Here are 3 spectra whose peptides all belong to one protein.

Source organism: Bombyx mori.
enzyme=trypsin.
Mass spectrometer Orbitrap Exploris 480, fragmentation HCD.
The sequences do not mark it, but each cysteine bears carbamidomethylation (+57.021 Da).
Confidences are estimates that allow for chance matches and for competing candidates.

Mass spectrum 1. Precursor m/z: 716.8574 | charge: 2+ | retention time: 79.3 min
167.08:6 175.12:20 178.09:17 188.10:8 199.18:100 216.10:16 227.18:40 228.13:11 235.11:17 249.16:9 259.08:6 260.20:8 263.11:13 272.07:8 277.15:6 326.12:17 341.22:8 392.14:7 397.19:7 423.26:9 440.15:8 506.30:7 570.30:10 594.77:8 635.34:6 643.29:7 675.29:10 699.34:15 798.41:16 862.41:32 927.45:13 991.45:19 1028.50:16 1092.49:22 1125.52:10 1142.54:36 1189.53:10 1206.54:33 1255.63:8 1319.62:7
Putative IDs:
1. ILNTEYEM[Oxidation]YLK (almost certain)
Assignments:
167.08 6 ?
175.12 20 ?
178.09 17 ?
188.10 8 internal NT-CO
199.18 100 a2
216.10 16 internal NT
227.18 40 b2
228.13 11 internal LN
235.11 17 ?
249.16 9 internal YL-CO
259.08 6 ?
260.20 8 y2
263.11 13 ?
272.07 8 ?
277.15 6 internal YL
326.12 17 ?
341.22 8 b3
392.14 7 ?
397.19 7 ?
423.26 9 y3
440.15 8 internal YEM[Oxidation]
506.30 7 y4-CH4SO
570.30 10 y4
594.77 8 y9-H2O²⁺
635.34 6 y5-CH4SO
643.29 7 ?
675.29 10 ?
699.34 15 y5
798.41 16 y6-CH4SO
862.41 32 y6
927.45 13 y7-CH4SO
991.45 19 y7
1028.50 16 y8-CH4SO
1092.49 22 y8
1125.52 10 ?
1142.54 36 y9-CH4SO
1189.53 10 y9-NH3
1206.54 33 y9
1255.63 8 y10-CH4SO
1319.62 7 y10

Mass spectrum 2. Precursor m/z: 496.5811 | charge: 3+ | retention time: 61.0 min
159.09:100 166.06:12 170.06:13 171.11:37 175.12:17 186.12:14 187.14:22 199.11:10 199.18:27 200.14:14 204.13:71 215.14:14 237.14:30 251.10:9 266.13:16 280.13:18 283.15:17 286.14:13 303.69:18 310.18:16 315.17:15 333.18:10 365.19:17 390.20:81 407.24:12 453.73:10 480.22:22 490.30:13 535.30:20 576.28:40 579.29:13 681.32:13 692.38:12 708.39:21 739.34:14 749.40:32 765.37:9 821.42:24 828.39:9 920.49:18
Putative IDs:
1. GLVHQVDYWGEGK (almost certain)
Assignments:
159.09 100 W immonium
166.06 12 ?
170.06 13 ?
171.11 37 b2
175.12 17 ?
186.12 14 y2-H2O
187.14 22 ?
199.11 10 ?
199.18 27 ?
200.14 14 ?
204.13 71 y2
215.14 14 ?
237.14 30 internal VH
251.10 9 ?
266.13 16 internal HQ
280.13 18 y5-NH3²⁺
283.15 17 ?
286.14 13 ?
303.69 18 ?
310.18 16 ?
315.17 15 y3-H2O
333.18 10 y3
365.19 17 internal VHQ
390.20 81 y4
407.24 12 b4
453.73 10 ?
480.22 22 internal HQVD
490.30 13 ?
535.30 20 b5
576.28 40 y5
579.29 13 ?
681.32 13 ?
692.38 12 ?
708.39 21 ?
739.34 14 y6
749.40 32 b7
765.37 9 ?
821.42 24 ?
828.39 9 ?
920.49 18 ?

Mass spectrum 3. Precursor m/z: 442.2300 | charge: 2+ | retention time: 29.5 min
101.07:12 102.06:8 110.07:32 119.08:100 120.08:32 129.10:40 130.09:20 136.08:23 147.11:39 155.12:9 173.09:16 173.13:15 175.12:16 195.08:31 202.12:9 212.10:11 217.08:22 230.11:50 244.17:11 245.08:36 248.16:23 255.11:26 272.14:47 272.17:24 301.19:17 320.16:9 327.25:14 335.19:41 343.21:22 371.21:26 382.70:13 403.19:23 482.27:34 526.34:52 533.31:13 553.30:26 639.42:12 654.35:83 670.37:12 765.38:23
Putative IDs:
1. TQTAFSTK (almost certain)
Assignments:
101.07 12 Q immonium
102.06 8 ?
110.07 32 ?
119.08 100 ?
120.08 32 F immonium
129.10 40 y1-H2O
130.09 20 y1-NH3
136.08 23 ?
147.11 39 y1
155.12 9 ?
173.09 16 ?
173.13 15 ?
175.12 16 ?
195.08 31 ?
202.12 9 a2
212.10 11 b2-H2O
217.08 22 ?
230.11 50 b2
244.17 11 ?
245.08 36 ?
248.16 23 y2
255.11 26 ?
272.14 47 ?
272.17 24 ?
301.19 17 ?
320.16 9 internal TAF
327.25 14 ?
335.19 41 y3
343.21 22 ?
371.21 26 ?
382.70 13 y7-H2O²⁺
403.19 23 ?
482.27 34 y4
526.34 52 ?
533.31 13 ?
553.30 26 y5
639.42 12 ?
654.35 83 y6
670.37 12 ?
765.38 23 y7-NH3

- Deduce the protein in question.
  30K protein 14 (119628327, H9B447).

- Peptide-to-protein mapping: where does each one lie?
  GLVHQVDYWGEGK (55-67), TQTAFSTK (190-197), ILNTEYEMYLK (340-350).

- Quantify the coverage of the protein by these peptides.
  Of 436 residues, they cover 32 (7%).